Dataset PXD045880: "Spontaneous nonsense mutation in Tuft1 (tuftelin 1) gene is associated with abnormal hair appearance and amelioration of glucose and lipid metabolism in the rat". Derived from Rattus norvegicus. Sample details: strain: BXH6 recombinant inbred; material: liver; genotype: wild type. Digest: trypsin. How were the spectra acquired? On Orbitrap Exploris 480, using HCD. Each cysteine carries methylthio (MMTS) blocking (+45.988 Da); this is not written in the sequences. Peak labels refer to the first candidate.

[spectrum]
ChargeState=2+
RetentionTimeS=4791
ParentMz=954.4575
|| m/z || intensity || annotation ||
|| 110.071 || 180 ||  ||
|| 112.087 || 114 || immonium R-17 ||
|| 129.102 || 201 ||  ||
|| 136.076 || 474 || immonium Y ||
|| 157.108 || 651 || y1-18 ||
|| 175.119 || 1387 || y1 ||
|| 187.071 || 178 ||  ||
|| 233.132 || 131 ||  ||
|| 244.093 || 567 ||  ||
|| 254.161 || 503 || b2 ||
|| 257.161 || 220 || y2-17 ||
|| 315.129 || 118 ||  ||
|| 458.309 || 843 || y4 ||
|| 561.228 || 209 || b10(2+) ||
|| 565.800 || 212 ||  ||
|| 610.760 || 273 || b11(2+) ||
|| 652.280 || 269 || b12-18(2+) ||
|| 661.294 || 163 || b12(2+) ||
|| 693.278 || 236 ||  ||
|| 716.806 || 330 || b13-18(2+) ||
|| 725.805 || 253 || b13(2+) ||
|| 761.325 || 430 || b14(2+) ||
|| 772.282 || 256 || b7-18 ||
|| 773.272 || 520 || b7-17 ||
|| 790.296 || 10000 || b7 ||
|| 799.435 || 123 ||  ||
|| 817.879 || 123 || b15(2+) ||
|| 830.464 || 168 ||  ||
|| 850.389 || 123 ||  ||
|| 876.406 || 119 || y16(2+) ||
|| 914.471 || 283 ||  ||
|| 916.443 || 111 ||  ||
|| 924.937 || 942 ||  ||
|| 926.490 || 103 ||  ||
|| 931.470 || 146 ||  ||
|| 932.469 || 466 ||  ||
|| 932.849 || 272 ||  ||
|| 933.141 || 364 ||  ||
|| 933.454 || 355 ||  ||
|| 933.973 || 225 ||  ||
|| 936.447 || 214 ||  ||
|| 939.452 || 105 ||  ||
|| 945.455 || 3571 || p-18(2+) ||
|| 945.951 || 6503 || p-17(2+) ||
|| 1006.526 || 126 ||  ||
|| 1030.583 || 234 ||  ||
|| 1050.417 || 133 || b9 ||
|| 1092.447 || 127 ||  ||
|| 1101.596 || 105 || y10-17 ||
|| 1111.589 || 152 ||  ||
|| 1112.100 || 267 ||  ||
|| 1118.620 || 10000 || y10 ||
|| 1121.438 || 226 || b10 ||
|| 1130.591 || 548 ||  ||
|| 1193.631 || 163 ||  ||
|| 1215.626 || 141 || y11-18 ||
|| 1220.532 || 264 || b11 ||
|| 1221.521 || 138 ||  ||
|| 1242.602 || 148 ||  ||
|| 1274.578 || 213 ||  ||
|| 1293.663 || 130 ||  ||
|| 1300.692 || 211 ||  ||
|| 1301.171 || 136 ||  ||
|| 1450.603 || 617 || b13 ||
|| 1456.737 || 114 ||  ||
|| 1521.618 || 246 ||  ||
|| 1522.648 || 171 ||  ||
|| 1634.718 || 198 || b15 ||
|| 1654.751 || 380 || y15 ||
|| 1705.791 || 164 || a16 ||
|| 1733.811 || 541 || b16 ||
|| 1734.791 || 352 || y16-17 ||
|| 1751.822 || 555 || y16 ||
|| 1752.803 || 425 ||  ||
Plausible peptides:
  RPSANCDPYAVTEAIVR	0.99
Molecular formula: C80H130N24O26S2
Precursor mass error: -1.3 ppm
Intensity explained: 81%
Bond coverage: 11 of 16
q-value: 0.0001
Protein match: Glutamine synthetase (Glul, P09606)
Residues: 341-357
Organism: Rattus norvegicus
Observed mass: 1906.900 Da